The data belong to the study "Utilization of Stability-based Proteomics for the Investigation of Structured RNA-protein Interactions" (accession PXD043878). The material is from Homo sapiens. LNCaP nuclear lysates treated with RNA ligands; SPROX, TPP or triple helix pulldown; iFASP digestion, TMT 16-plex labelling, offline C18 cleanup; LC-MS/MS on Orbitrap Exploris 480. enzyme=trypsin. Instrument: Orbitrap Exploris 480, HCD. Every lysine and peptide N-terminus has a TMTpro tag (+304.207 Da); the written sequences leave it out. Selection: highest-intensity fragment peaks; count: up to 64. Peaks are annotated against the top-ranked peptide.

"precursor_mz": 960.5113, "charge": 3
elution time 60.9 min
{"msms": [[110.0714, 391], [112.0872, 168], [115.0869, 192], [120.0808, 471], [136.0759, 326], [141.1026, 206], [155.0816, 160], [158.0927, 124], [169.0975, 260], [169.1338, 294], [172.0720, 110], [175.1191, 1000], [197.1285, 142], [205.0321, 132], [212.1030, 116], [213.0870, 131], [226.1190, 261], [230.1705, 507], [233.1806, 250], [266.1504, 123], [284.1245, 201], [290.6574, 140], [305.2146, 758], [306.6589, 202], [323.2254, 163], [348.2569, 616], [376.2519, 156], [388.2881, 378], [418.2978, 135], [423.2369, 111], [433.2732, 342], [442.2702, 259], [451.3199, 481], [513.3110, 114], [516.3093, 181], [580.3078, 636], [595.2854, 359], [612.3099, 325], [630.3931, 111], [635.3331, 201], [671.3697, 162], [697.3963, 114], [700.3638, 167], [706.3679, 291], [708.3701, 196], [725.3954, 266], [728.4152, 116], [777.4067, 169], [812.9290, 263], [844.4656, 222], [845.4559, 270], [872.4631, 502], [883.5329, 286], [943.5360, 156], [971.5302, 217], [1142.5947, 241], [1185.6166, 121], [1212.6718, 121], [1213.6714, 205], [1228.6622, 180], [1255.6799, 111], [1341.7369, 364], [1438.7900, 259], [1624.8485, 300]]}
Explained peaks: immonium R-17 (112.0872), immonium F (120.0808), y1-17 (158.0927), y1 (175.1191), internal PAD (284.1245), whole tag (305.2146), b2^2 (306.6589), y4^2 (442.2702), b2-17 (595.2854), b2 (612.3099), y8^2 (671.3697), a3 (697.3963), b3-17 (708.3701), b3 (725.3954), y11^2 (812.9290), a4 (844.4656), b4 (872.4631), y4 (883.5329), a5 (943.5360), b5 (971.5302), b7 (1142.5947), y18^2 (1212.6718), b8 (1255.6799), y8 (1341.7369), y11 (1624.8485)
Proposed peptide: C(+47.98)RLFVGNLPADITEDEFKR
Assignment confidence: probable, 90%
Calculated mass: 2878.5144 Da | Mass error: -0.8 ppm | Intensity explained: 45% | Protein: Splicing factor, proline- and glutamine-rich (SFPQ, P23246) | Measured neutral mass: 2878.512 Da | Stretches of unproven order: G6-N7, P9-D11, I12-D15, E16-K18